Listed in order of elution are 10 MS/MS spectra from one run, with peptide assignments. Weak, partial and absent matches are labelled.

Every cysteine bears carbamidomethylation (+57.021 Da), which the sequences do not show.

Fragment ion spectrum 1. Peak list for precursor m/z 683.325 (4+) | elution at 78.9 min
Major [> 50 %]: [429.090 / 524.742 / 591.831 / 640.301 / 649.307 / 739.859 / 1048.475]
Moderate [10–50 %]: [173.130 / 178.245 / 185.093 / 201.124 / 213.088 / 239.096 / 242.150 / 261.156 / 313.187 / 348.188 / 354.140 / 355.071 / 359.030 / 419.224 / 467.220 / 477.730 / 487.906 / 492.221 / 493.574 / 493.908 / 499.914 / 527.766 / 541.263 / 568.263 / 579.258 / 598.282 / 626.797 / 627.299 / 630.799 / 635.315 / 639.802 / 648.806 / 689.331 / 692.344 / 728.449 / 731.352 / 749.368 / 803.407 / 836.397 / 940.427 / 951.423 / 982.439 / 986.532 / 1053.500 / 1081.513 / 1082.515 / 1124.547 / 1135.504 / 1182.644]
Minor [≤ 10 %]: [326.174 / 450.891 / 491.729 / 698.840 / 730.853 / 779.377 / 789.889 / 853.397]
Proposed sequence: TN[+0.9840]HIGHTGYVNTVTVSPDGSLCASGGK
Chance of being right: 95%
PTMs: deamidation on N2
Elemental formula: C114H180N34O42S
Bonds covered: 16 of 26
Residues whose order the peaks leave open: T1-H3, G5-Y9, V13-V15, G25-K27
Peak labels: 173.130 -> int TV-CO | 185.093 -> int SP | 201.124 -> int TV | 213.088 -> int PD | 261.156 -> y3 | 348.188 -> y4 | 354.140 -> b3 | 419.224 -> y5 | 467.220 -> b4 | 491.729 -> b9²⁺ | 524.742 -> y11²⁺ | 541.263 -> b10²⁺ | 568.263 -> y12²⁺ | 579.258 -> y6 | 598.282 -> b11²⁺ | 639.802 -> b12-H2O²⁺ | 640.301 -> b12-NH3²⁺ | 648.806 -> b12²⁺ | 649.307 -> b12²⁺ isotope | 689.331 -> b13-H2O²⁺ | 692.344 -> y7 | 739.859 -> b14-H2O²⁺ | 779.377 -> y8 | 789.889 -> b15-NH3²⁺ | 836.397 -> y9 | 951.423 -> y10 | 982.439 -> b9 | 1048.475 -> y11 | 1081.513 -> b10 | 1082.515 -> b10 isotope | 1135.504 -> y12

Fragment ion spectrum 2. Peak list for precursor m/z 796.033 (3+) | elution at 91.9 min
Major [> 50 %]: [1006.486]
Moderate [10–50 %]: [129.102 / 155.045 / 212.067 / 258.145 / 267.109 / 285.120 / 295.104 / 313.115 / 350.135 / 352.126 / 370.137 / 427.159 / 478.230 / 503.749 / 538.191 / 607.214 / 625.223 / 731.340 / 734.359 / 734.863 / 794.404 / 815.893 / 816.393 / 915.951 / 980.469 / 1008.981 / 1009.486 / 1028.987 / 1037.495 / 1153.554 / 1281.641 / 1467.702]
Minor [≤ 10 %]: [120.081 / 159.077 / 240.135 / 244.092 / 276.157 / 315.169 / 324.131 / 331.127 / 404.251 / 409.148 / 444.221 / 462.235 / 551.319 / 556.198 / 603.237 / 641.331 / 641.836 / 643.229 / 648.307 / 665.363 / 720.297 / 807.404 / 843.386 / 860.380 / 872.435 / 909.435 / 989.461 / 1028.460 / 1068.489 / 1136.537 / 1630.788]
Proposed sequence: GN[-17.0265]GTGGESIYGEKFPDENFKEK
Chance of being right: 70%
Peak labels: 120.081 -> immonium F | 129.102 -> y1-H2O | 155.045 -> b2 | 159.077 -> int GT | 212.067 -> b3 | 244.092 -> int EN | 258.145 -> y2-H2O | 276.157 -> y2 | 285.120 -> a4 | 295.104 -> b4-H2O | 313.115 -> b4 | 315.169 -> int GEK | 331.127 -> int GGES | 350.135 -> int YGE | 352.126 -> b5-H2O | 370.137 -> b5 | 404.251 -> y3 | 409.148 -> b6-H2O | 427.159 -> b6 | 462.235 -> int GEKF | 478.230 -> int YGEK | 503.749 -> y8²⁺ | 538.191 -> b7-H2O | 551.319 -> y4 | 556.198 -> b7 | 625.223 -> b8-H2O | 641.331 -> y10²⁺ | 641.836 -> y10²⁺ isotope | 643.229 -> b8 | 665.363 -> y5 | 731.340 -> int PDENFK | 734.359 -> y12²⁺ | 734.863 -> y12²⁺ isotope | 794.404 -> y6 | 815.893 -> y13²⁺ | 816.393 -> y13²⁺ isotope | 872.435 -> y14²⁺ | 909.435 -> y7 | 915.951 -> y15²⁺ | 980.469 -> y16²⁺ | 989.461 -> y8-NH3 | 1006.486 -> y8 | 1008.981 -> y17²⁺ | 1009.486 -> y17²⁺ isotope | 1028.987 -> y18-NH3²⁺ | 1037.495 -> y18²⁺ | 1136.537 -> y9-NH3 | 1153.554 -> y9 | 1281.641 -> y10 | 1467.702 -> y12 | 1630.788 -> y13

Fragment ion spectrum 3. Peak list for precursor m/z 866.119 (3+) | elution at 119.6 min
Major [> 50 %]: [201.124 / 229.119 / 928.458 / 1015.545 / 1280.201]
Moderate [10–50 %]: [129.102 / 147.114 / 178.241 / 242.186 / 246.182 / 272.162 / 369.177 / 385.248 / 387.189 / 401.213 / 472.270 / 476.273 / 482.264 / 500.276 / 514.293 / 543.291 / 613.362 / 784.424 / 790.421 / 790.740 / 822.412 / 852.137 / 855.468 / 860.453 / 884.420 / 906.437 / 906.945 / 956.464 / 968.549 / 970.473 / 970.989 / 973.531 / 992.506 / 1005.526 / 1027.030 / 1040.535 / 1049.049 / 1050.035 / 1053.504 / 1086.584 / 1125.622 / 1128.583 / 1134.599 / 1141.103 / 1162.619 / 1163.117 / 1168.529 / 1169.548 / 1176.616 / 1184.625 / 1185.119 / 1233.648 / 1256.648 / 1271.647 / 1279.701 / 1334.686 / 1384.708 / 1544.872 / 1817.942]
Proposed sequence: unknown

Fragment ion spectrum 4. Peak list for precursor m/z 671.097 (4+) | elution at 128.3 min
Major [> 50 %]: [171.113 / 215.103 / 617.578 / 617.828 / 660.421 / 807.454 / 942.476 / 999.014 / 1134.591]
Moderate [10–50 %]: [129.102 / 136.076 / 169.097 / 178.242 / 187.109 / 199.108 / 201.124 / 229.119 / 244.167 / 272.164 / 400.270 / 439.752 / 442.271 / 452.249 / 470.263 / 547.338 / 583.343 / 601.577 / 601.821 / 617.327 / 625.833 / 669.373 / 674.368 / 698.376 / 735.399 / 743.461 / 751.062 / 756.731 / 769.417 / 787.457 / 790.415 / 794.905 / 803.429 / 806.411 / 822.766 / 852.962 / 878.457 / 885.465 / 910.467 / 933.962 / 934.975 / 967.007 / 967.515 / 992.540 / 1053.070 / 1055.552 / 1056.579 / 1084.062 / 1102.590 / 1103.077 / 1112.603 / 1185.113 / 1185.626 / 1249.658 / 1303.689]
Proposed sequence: VDPTTGLIDYDKLEQNAM[+15.9949]LFRPK as its M+1 isotope
Chance of being right: 99%
PTMs: oxidation on M18
Elemental formula: C119H190N30O38S
Bonds covered: 15 of 22
Residues whose order the peaks leave open: V1-D2, D9-Y10, D11-Q15, P22-K23
Peak labels: 129.102 -> y1-H2O | 136.076 -> immonium Y | 171.113 -> int GL | 187.109 -> a2 | 199.108 -> int PT | 201.124 -> int ID-CO | 215.103 -> b2 | 229.119 -> int ID | 244.167 -> y2 | 272.164 -> int TGL | 400.270 -> y3 | 439.752 -> y7²⁺ | 470.263 -> int PTTGL | 547.338 -> y4 | 617.327 -> y21⁴⁺ | 617.578 -> y21⁴⁺ isotope | 617.828 -> y21⁴⁺ 2nd isotope | 660.421 -> y5 | 743.461 -> y6-CH4SO | 756.731 -> y19³⁺ | 790.415 -> y20³⁺ | 794.905 -> y13-NH3²⁺ | 803.429 -> y13²⁺ | 807.454 -> y6 | 822.766 -> y21³⁺ | 933.962 -> y15-NH3²⁺ | 942.476 -> y15²⁺ | 992.540 -> y8 | 999.014 -> y16²⁺ | 1055.552 -> y17²⁺ | 1084.062 -> y18²⁺ | 1102.590 -> y19-CH4SO²⁺ | 1134.591 -> y19²⁺ | 1185.113 -> y20²⁺

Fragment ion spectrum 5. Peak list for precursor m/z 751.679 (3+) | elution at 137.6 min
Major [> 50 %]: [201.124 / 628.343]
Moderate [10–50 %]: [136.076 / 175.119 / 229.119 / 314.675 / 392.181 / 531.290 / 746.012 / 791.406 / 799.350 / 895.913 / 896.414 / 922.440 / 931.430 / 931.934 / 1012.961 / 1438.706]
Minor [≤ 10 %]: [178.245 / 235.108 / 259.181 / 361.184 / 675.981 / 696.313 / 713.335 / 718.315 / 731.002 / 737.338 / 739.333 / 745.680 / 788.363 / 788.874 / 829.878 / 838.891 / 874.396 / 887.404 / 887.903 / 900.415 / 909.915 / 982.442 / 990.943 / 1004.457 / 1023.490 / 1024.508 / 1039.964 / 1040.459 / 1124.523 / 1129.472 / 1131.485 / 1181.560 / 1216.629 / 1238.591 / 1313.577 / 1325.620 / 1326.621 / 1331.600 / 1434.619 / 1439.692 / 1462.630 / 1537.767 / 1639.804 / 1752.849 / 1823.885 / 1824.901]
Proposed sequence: no confident match

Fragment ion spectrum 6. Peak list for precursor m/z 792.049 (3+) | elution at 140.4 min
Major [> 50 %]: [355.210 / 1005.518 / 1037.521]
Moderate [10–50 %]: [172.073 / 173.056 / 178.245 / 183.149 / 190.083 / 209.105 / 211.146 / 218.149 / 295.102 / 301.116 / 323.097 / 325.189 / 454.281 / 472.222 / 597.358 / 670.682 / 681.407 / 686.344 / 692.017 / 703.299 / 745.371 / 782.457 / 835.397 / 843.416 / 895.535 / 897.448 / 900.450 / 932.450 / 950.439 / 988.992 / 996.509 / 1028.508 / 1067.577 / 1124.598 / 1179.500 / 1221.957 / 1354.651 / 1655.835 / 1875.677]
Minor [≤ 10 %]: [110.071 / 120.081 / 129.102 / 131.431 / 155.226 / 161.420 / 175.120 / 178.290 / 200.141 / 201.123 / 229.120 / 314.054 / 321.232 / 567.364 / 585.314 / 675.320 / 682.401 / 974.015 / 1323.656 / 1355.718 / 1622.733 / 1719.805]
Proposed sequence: DGQPLNM[+15.9949]ILDDGGDLTNLVHAK with a sodium ion in place of a proton (+21.982 Da); the site is not settled
Chance of being right: 90%
Peak labels: 110.071 -> immonium H | 129.102 -> y1-H2O | 173.056 -> b2 | 183.149 -> int PL-CO | 200.141 -> y2-H2O | 201.123 -> y2-NH3 | 209.105 -> int HA | 211.146 -> int PL | 218.149 -> y2 | 229.120 -> int DL | 301.116 -> b3 | 325.189 -> int PLN | 355.210 -> y3 | 454.281 -> y4 | 472.222 -> int PLNM[+15.9949] | 567.364 -> y5 | 681.407 -> y6 | 692.017 -> y19³⁺ | 745.371 -> y14²⁺ | 782.457 -> y7 | 895.535 -> y8 | 900.450 -> y17-CH4SO²⁺ | 932.450 -> y17²⁺ | 988.992 -> y18²⁺ | 1005.518 -> y19-CH4SO²⁺ | 1028.508 -> y19-H2O²⁺ | 1037.521 -> y19²⁺ | 1067.577 -> y10 | 1124.598 -> y11

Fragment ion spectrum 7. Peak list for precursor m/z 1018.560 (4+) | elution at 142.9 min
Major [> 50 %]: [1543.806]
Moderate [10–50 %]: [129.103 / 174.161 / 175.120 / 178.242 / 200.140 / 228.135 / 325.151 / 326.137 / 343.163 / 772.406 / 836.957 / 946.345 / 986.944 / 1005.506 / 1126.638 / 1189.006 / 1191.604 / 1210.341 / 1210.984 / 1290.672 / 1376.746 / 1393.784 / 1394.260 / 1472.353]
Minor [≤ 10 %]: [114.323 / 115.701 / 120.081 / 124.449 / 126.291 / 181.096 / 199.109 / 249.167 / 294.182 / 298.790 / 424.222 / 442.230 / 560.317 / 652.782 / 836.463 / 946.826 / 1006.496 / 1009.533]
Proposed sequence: QVDVPTLAGM[+15.9949]VGVLANHVPTIGVLKPGVVSVTTNEGTVQR as its M+2 isotope
Chance of being right: 85%
Alternatives: QVDVP[+15.9949]TLAGMVGVLANHVPTIGVLKPGVVSVTTNEGTVQR as its M+2 isotope (5%)
The fragments leave the site open.
PTMs: oxidation on M10
Elemental formula: C178H302N50O56S
Bonds covered: 12 of 39
Residues whose order the peaks leave open: Q1-V2, P5-V13, L14-V18, P19-L24, P26-V28, S30-V31, T32-E35, G36-Q39
Peak labels for the leading candidate: 175.120 -> y1 | 181.096 -> int PT-H2O | 199.109 -> int PT | 200.140 -> a2 | 228.135 -> b2 | 325.151 -> b3-H2O | 326.137 -> b3-NH3 | 343.163 -> b3 | 424.222 -> b4-H2O | 442.230 -> b4 | 560.317 -> y5 | 772.406 -> y15²⁺ | 836.463 -> y16²⁺ | 836.957 -> y16²⁺ isotope | 1005.506 -> y9 | 1126.638 -> y22²⁺ | 1191.604 -> y11 | 1290.672 -> y12 | 1393.784 -> y27²⁺ | 1543.806 -> y15

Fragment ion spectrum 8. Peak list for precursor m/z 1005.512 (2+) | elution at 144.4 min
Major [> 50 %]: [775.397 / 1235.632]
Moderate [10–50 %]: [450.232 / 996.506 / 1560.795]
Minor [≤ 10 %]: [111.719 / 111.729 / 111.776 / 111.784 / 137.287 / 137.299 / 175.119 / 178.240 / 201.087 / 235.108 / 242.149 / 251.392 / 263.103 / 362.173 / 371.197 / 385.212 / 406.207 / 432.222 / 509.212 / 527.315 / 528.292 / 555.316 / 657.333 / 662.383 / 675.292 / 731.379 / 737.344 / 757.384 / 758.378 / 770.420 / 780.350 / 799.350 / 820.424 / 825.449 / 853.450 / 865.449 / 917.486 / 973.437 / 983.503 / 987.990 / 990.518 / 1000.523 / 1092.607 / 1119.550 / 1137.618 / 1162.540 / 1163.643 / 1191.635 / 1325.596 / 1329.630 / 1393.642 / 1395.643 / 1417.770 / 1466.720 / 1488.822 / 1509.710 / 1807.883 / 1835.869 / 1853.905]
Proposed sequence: GIAELAIYPAVDPLDSTSR + a sodium ion in place of a proton (+21.982 Da) (site open)
Chance of being right: 40%
Peak labels: 175.119 -> y1 | 201.087 -> int AE | 242.149 -> b3 | 371.197 -> b4 | 385.212 -> int AELA | 432.222 -> y4-H2O | 450.232 -> y4 | 555.316 -> b6 | 757.384 -> y7-H2O | 758.378 -> y7-NH3 | 775.397 -> y7 | 820.424 -> y15²⁺ | 996.506 -> prec-H2O²⁺ | 1162.540 -> y11-NH3 | 1235.632 -> b12 | 1325.596 -> y12-NH3 | 1509.710 -> y14-NH3 | 1560.795 -> b15

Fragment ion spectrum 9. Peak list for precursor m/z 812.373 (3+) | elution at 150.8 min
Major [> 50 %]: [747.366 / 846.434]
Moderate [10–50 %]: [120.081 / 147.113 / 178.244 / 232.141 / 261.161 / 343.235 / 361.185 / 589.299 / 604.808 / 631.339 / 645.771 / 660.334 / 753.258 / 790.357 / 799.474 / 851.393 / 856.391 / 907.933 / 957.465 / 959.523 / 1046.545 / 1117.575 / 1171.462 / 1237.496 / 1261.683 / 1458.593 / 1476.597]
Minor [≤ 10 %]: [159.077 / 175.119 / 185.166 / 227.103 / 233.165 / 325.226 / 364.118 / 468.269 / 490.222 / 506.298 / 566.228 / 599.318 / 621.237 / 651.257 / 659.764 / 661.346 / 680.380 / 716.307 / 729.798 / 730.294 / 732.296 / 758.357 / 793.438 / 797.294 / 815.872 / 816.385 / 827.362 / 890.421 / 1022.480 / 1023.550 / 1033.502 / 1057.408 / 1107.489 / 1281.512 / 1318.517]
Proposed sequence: SASEM[+15.9949]VLADDNFASIVSAVEEGR with a sodium ion in place of a proton (+21.982 Da) (unlocalised)
Chance of being right: 90%
Peak labels: 120.081 -> immonium F | 159.077 -> b2 | 175.119 -> y1 | 232.141 -> y2 | 361.185 -> y3 | 364.118 -> int SEM[+15.9949] | 490.222 -> y4 | 589.299 -> y5 | 660.334 -> y6 | 747.366 -> y7 | 815.872 -> y15²⁺ | 846.434 -> y8 | 851.393 -> y16²⁺ | 907.933 -> y17²⁺ | 957.465 -> y18²⁺ | 959.523 -> y9 | 1022.480 -> y19-NH3²⁺ | 1046.545 -> y10 | 1057.408 -> b10 | 1117.575 -> y11 | 1171.462 -> b11 | 1318.517 -> b12 | 1458.593 -> b14-H2O | 1476.597 -> b14

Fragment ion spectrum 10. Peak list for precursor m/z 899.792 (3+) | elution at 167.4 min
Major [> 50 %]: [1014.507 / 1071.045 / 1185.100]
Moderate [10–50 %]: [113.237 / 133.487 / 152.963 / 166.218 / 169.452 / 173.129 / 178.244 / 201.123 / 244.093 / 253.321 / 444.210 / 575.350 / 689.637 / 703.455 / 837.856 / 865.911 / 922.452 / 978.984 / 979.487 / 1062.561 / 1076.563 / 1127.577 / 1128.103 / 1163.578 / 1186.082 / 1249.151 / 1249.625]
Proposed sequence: SLQDIIAILGMDELSEEDKLTVSR with a sodium ion in place of a proton (+21.982 Da); the site is not settled
Chance of being right: 90%
Peak labels: 173.129 -> a2 | 201.123 -> b2 | 244.093 -> int QD | 444.210 -> b4 | 575.350 -> y5 | 703.455 -> y6 | 865.911 -> y15²⁺ | 922.452 -> y16²⁺ | 978.984 -> y17²⁺ | 979.487 -> y17²⁺ isotope | 1014.507 -> y18²⁺ | 1071.045 -> y19²⁺ | 1076.563 -> y9 | 1127.577 -> y20²⁺ | 1163.578 -> y10 | 1185.100 -> y21²⁺ | 1249.151 -> y22²⁺

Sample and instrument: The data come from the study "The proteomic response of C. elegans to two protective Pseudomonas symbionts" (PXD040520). Sampled organism(s): Caenorhabditis elegans. Sample conditions: material: whole body; genotype: wild type; treatment: Escherichia coli OP50 (control); time: 12 h post L4 (young adult); medium: peptone-free medium plates. Peptides were produced with trypsin as the protease. Which instrument and fragmentation? Orbitrap Fusion Lumos and HCD.